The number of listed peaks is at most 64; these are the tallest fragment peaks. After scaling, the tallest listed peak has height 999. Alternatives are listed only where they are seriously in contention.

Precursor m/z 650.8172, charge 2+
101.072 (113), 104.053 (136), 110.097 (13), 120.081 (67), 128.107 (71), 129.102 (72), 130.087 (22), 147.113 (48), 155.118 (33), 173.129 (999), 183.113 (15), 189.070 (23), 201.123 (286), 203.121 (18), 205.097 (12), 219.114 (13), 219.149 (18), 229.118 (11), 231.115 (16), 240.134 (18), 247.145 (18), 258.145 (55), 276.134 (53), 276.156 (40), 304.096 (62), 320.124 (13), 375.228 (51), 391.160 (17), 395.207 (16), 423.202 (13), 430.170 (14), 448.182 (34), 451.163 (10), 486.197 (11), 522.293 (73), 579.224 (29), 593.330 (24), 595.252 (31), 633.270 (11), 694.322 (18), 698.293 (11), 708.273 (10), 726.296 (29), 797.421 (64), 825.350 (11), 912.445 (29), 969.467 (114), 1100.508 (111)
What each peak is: y1 at 147.11, y2 at 276.16, y3 at 375.23, y4 at 522.29, y5 at 593.33, y7 at 797.42, y8 at 912.45, y9 at 969.47, y10 at 1100.51, b2 at 201.12, y1-H2O at 129.10, y1-NH3 at 130.09, y2-H2O at 258.15, b2-H2O at 183.11, b5-H2O at 486.20, b6-H2O at 633.27, a2 at 173.13, int. MG at 189.07, int. VM-CO at 203.12, int. FG at 205.10, int. AF at 219.11, int. FV-CO at 219.15, int. VE at 229.12, int. VM at 231.12, int. FV at 247.15, int. FGA at 276.13, int. MGD at 304.10, int. GDF at 320.12, int. DFGA at 391.16, int. FGAF at 423.20, int. MGDF at 451.16, M immonium at 104.05, F immonium at 120.08
Peptide: TVMGDFGAFVEK
Estimated confidence: 99%
PTMs: none
Theoretical neutral mass: 1299.6169 Da
Intensity explained: 85%
Backbone bonds with an ion: 9 of 11
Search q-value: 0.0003
Species: Canis lupus
Order not fixed by the main ion series: T1-V2, F6-G7

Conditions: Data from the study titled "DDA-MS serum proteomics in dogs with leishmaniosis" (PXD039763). The specimen is from Canis lupus familiaris. Pooled serum digested with trypsin, optionally ProteoMiner-enriched or SCX-fractionated (100, 200, 400 mM NH4HCO3); iRT peptides added; nanoLC 120 min gradient, Q Exactive Plus DDA Top10. The sample: material: serum; extract: SCX elution 100 mM NH4HCO3. Peptides were generated by digestion with trypsin.